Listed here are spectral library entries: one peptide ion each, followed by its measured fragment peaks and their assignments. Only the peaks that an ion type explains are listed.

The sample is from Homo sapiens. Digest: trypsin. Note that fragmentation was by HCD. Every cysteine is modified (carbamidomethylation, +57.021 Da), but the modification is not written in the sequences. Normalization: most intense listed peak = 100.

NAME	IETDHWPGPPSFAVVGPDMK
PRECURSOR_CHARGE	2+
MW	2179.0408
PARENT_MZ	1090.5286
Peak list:
(110.072 4) (immonium H)
(147.114 2) (y1)
(213.088 1) (PD internal)
(243.135 1) (b2)
(270.109 5) (GPD internal)
(278.155 12) (y2)
(296.151 4) (HW-CO internal)
(324.147 4) (HW internal)
(354.141 4) (TDH internal)
(439.175 3) (DHW internal)
(483.186 1) (ETDH internal)
(490.236 10) (y4)
(540.223 4) (TDHW internal)
(547.256 32) (y5)
(568.274 18) (a5)
(583.291 1) (PGPPSF internal)
(596.269 36) (b5)
(646.325 17) (y6)
(745.395 7) (y7)
(754.354 33) (a6)
(764.340 5) (b6-H2O)
(782.349 88) (b6)
(792.900 5) (y15++)
(816.424 4) (y8)
(861.430 4) (y16++)
(879.403 5) (b7)
(936.419 7) (b8)
(963.499 1) (y9)
(969.468 2) (y18++)
(1081.532 3) (parent-H2O++)
(1147.582 5) (y11)
(1244.641 10) (y12)
(1301.665 9) (y13)
(1380.701 2) (y14-H2O)
(1398.716 100) (y14)
(1534.747 8) (b14)
(1584.803 7) (y15)
(1633.805 7) (b15)
(1690.827 4) (b16)
Estimated probability: 99%

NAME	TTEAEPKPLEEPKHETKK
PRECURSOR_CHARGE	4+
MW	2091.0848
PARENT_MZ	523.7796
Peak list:
(147.112 45) (y1)
(173.092 24) (EA-CO internal)
(175.107 59) (a2)
(183.076 10) (EA-H2O internal)
(183.149 28) (PL-CO internal)
(185.092 38) (b2-H2O)
(201.086 14) (EA internal)
(203.102 63) (b2)
(211.143 9) (PL internal)
(226.154 100) (PK internal)
(231.097 27) (TE internal)
(267.108 7) (HE internal)
(275.207 9) (y2)
(321.684 7) (y5++)
(376.255 11) (y3)
(434.254 30) (y7++)
(469.231 8) (PLEE internal)
(520.965 25) (y13+++)
(563.294 8) (y9++)
(565.335 9) (PKPLE internal)
(587.654 8) (y15+++)
(587.988 10) (y15+++ iso1)
(619.844 9) (y10++)
(642.356 25) (y5)
(659.360 11) (y11-H2O++)
(664.346 24) (y17+++)
(668.367 70) (y11++)
(694.381 24) (PKPLEE internal)
(732.424 8) (y12++)
(780.938 13) (y13++)
(781.434 15) (y13++ iso1)
(867.511 26) (y7)
(1335.722 10) (y11)
Estimated probability: 99%